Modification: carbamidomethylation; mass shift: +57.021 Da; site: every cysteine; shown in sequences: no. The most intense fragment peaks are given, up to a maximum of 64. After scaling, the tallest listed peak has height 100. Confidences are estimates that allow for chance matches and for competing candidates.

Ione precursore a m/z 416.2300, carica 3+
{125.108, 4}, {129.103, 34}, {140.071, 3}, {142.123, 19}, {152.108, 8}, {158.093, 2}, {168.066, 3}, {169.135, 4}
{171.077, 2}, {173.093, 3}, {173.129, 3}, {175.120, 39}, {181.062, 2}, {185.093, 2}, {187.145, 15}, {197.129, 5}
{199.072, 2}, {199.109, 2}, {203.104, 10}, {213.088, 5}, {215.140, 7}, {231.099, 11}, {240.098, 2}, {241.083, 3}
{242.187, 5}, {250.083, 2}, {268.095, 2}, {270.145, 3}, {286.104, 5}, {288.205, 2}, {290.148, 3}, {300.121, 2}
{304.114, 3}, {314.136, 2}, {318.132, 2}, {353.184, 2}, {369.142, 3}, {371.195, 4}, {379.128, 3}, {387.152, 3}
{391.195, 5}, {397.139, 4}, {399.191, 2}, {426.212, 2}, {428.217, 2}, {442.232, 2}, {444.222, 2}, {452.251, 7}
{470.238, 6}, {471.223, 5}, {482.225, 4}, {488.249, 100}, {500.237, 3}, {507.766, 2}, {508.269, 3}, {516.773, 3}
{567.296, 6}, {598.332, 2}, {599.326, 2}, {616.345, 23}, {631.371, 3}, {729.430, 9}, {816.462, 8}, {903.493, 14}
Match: LTESSLKPTDR 0.99
PTMs: none | Chemical formula: C52H91N15O20 | Calculated mass: 1245.6565 Da | Bond coverage: 10 of 10 | Taxon: Homo sapiens | Observed mass: 1245.668 Da | Residues whose order the peaks leave open: none
Annotation:
{125.108, 4} (none), {129.103, 34} (none), {140.071, 3} (none), {142.123, 19} (none), {152.108, 8} (none), {158.093, 2} (y1-17), {168.066, 3} (none), {169.135, 4} (none)
{171.077, 2} (none), {173.093, 3} (none), {173.129, 3} (none), {175.120, 39} (y1), {181.062, 2} (none), {185.093, 2} (none), {187.145, 15} (a2), {197.129, 5} (b2-18)
{199.072, 2} (none), {199.109, 2} (int PT), {203.104, 10} (int TE-28), {213.088, 5} (int TE-18), {215.140, 7} (b2), {231.099, 11} (int TE), {240.098, 2} (none), {241.083, 3} (none)
{242.187, 5} (int LK), {250.083, 2} (none), {268.095, 2} (none), {270.145, 3} (none), {286.104, 5} (int ESS-18), {288.205, 2} (none), {290.148, 3} (y2), {300.121, 2} (int TES-18)
{304.114, 3} (int ESS), {314.136, 2} (int PTD), {318.132, 2} (int TES), {353.184, 2} (none), {369.142, 3} (none), {371.195, 4} (none), {379.128, 3} (none), {387.152, 3} (none)
{391.195, 5} (y3), {397.139, 4} (none), {399.191, 2} (none), {426.212, 2} (none), {428.217, 2} (none), {442.232, 2} (int KPTD), {444.222, 2} (none), {452.251, 7} (y8^2)
{470.238, 6} (y4-18), {471.223, 5} (y4-17), {482.225, 4} (none), {488.249, 100} (y4), {500.237, 3} (b5-18), {507.766, 2} (y9-18^2), {508.269, 3} (y9-18^2 isotope), {516.773, 3} (y9^2)
{567.296, 6} (y10^2), {598.332, 2} (y5-18), {599.326, 2} (none), {616.345, 23} (y5), {631.371, 3} (none), {729.430, 9} (y6), {816.462, 8} (y7), {903.493, 14} (y8)

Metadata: Origin (species): Homo sapiens. Frag. method: HCD.